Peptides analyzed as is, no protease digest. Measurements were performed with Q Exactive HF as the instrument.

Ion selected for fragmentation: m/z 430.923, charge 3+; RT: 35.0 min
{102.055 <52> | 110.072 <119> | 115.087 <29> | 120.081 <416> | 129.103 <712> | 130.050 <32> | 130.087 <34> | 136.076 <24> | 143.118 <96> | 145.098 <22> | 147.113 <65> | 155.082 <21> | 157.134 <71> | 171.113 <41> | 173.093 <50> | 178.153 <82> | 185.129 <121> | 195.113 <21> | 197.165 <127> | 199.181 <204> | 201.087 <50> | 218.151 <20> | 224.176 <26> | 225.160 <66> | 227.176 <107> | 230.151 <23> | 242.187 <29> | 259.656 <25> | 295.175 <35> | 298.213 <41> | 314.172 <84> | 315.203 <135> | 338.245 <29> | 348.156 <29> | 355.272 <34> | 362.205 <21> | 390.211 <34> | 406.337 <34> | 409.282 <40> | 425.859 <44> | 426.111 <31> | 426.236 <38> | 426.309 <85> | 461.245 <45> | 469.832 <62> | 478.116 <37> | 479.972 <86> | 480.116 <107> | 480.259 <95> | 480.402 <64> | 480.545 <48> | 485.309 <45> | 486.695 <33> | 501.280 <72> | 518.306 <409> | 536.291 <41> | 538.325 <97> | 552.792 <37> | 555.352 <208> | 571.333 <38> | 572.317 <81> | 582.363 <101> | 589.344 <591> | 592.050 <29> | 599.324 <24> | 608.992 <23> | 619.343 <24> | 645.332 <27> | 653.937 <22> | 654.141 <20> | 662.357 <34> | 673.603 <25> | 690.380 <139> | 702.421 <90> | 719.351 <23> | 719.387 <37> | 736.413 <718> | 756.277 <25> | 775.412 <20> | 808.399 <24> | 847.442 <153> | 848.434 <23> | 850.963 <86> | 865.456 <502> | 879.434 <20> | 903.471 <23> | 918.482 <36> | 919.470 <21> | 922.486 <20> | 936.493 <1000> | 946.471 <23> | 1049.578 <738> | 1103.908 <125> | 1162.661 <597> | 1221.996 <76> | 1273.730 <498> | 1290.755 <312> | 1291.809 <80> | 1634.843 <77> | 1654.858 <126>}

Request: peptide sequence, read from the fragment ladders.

A precursor at m/z 430.923 with charge 3+ means a neutral mass of 1289.747 Da.

y ladder from the C-terminus, baseline water + proton = 19.018:
y1 147.113: +128.095 = K
y 518.306: +371.193 = an unread stretch
y 589.344: +71.038 = A
y 736.413: +147.069 = F
y 865.456: +129.043 = E
y 936.493: +71.037 = A
y 1049.578: +113.085 = L/I
y 1162.661: +113.083 = L/I
What is left from the last y ion to MH+: 128.09 = K

b-ion ladder, read starting at the N-terminus, from a single proton (1.007):
b2 242.187: +241.180 = a gap consistent with K + L/I
b3 355.272: +113.085 = L/I
b4 426.309: +71.037 = A
b5 555.352: +129.043 = E
b6 702.421: +147.069 = F

That gives KLLAEFA[371.193 Da]K; these steps do not settle the rest. I and L are not distinguished.

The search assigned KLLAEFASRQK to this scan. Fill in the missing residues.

Gap 371.193 -> SRQ (371.192)
The peptide's calculated mass is 1289.746 Da.

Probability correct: 0.99
Ions assigned: 936.49 y8, 1049.58 y9, 736.41 y6, 129.10 y1-H2O, 1162.66 y10, 589.34 y5, 865.46 y7, 120.08 immonium F, 518.31 y4, 1290.76 precursor, 555.35 b5, 199.18 LL-CO internal, 847.44 y7-H2O, 185.13 LA internal, 227.18 LL internal, 538.33 b5-NH3, 702.42 b6, 426.31 b4, 314.17 LAE internal, 572.32 y5-NH3, 501.28 y4-NH3, 157.13 LA-CO internal, 225.16 b2-NH3, 147.11 y1, 102.06 immonium E, 173.09 AE-CO internal, 201.09 AE internal, 461.25 LAEF internal, 298.21 LLA internal, 409.28 b4-NH3, 571.33 y5-H2O, 719.39 y6-NH3, 918.48 y8-H2O, 295.18 y5++, 355.27 b3, 130.09 y1-NH3, 242.19 b2, 338.25 b3-NH3, 348.16 AEF internal, 224.18 b2-H2O, 259.66 y4++, 848.43 y7-NH3, 919.47 y8-NH3